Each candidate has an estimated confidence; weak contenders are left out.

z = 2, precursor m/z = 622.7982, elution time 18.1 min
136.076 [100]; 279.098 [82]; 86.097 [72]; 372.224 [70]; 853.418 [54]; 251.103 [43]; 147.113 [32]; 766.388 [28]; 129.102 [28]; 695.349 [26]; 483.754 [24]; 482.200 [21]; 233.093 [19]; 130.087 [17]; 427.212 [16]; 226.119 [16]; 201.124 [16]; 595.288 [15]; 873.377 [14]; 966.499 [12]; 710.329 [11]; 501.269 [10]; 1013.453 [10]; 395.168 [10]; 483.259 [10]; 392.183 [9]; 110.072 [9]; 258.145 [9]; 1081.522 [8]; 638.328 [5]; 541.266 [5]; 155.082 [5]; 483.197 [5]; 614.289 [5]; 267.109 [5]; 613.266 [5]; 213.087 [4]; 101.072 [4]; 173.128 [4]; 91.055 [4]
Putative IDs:
  YDLSAGHEPQK (prob. 99%)
Calculated mass: 1243.5833 Da | Mass error: -1.2 ppm | Share of listed intensity explained: 88% | Bond coverage: 9 of 10 | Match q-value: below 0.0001 | Order taken from the database: P9-Q10
Peak annotations: 86.097 -> L/I immonium, 101.072 -> Q immonium, 110.072 -> H immonium, 129.102 -> y1-18, 130.087 -> y1-17, 136.076 -> Y immonium, 147.113 -> y1, 173.128 -> int(LS-28), 201.124 -> int(LS), 226.119 -> int(PQ), 251.103 -> a2, 258.145 -> y2-17, 267.109 -> int(HE), 279.098 -> b2, 372.224 -> y3, 392.183 -> b3, 395.168 -> int(AGHE), 427.212 -> y8^2, 483.259 -> y4-18, 483.754 -> y9^2, 501.269 -> y4, 541.266 -> y10^2, 614.289 -> prec-17^2, 638.328 -> y5, 695.349 -> y6, 766.388 -> y7, 853.418 -> y8, 873.377 -> b8, 966.499 -> y9, 1081.522 -> y10

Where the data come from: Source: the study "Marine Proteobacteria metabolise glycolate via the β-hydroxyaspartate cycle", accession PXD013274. The sample analysed here came from Paracoccus denitrificans PD1222. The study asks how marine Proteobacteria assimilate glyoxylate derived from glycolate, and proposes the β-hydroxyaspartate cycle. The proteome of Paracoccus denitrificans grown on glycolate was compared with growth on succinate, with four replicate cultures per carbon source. Mid-exponential cells in minimal medium with succinate or glycolate; SDS lysis with heat and sonication, TCEP reduction, iodoacetamide alkylation, SP3 cleanup, trypsin digestion, C18 desalting; LC-MS/MS on Q Exactive. Recorded for this sample: strain: PD1222; material: cells; time: mid-exponential phase; extract: SDS lysate, tryptic peptides (SP3). Protease used: trypsin. The instrument was Q Exactive.